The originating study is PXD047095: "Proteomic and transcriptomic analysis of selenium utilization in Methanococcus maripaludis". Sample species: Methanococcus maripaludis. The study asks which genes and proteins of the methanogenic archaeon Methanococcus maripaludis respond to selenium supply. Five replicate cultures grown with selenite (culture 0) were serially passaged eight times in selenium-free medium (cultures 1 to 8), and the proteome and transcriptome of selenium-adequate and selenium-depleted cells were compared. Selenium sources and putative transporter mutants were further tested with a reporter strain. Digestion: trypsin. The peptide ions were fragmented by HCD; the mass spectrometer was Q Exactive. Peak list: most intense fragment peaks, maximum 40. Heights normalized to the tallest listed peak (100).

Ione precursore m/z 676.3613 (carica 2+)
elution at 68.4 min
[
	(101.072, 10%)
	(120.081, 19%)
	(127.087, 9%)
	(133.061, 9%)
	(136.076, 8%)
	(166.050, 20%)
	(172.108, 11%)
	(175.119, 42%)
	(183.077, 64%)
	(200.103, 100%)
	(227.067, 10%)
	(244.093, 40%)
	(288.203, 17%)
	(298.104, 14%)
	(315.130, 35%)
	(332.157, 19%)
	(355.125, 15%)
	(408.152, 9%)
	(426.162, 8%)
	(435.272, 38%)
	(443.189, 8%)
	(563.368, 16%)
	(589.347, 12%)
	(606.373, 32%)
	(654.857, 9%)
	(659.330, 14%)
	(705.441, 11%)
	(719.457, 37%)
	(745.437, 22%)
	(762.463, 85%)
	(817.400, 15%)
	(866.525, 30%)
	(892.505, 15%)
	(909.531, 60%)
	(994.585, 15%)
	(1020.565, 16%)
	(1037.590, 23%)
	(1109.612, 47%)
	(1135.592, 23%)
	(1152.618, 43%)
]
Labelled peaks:
y1 +R: 175.119
y2 +I: 288.203
y3 +F: 435.272
y4 +K[+43.0058]: 606.373
y5 +V: 705.441
y6 +G: 762.463
y7 +F: 909.531
y8 +Q: 1037.590
y9 +D: 1152.618
b2 +AQ: 200.103
b3 +D: 315.130
b4 +Q: 443.189
y4-NH3: 589.347
y6-NH3: 745.437
y7-NH3: 892.505
y8-NH3: 1020.565
y9-NH3: 1135.592
b2-NH3: 183.077
b3-NH3: 298.104
b4-NH3: 426.162
a2: 172.108
QD internal: 244.093
imm Q: 101.072
imm F: 120.081
Plausible peptides: {"AQDQFGVK[+43.0058]FIR": "90%"}
Formula: C61H94N18O17
Share of listed intensity explained: 73%
Backbone bonds with an ion: 9 of 10
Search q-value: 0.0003
Taxon: Methanococcus maripaludis